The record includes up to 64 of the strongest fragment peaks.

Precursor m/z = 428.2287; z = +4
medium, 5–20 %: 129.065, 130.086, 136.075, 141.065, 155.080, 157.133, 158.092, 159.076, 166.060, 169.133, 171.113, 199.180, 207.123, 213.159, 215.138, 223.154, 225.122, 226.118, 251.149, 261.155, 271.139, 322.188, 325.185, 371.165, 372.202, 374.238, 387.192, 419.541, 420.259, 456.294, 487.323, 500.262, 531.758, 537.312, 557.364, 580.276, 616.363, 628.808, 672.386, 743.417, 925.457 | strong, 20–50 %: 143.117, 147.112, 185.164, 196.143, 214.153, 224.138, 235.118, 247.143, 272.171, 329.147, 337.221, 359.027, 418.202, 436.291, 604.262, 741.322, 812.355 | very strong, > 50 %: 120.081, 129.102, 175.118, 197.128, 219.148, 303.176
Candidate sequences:
1) QLIVPPHLAHGEN(+0.98)GAR	0.99
Mods: deamidation on N13
Formula: C75H120N24O22
Calculated mass: 1708.9009 Da
Matched intensity: 31%
Cleavages seen: 10 of 15
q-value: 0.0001
Source protein: Peptidyl-prolyl cis-trans isomerase FKBP10 (Fkbp10, Q61576)
Organism: Mus musculus
Observed mass: 1708.886 Da
Residues the ladder does not order: Q1-V4, G11-E12, G14-A15
Marked peaks:
158.092,y1-NH3+
175.118,y1+
214.153,a2+
224.138,b2-H2O+
225.122,b2-NH3+
303.176,y3+
322.188,int HLA
337.221,b3-H2O+
371.165,y7++
387.192,y11+++
418.202,y4+
419.541,y12+++
436.291,b4-H2O+
531.758,y10++
580.276,y11++
604.262,y6+
628.808,y12++
741.322,y7+
812.355,y8+
925.457,y9+

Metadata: Organism of origin: Mus musculus. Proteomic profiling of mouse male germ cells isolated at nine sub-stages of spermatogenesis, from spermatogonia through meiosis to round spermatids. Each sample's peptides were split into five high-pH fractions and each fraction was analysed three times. Conditions of this sample: material: male germ cells; fraction: fraction 2. Digest: trypsin. The instrument was Q Exactive HF, and the fragmentation method was HCD.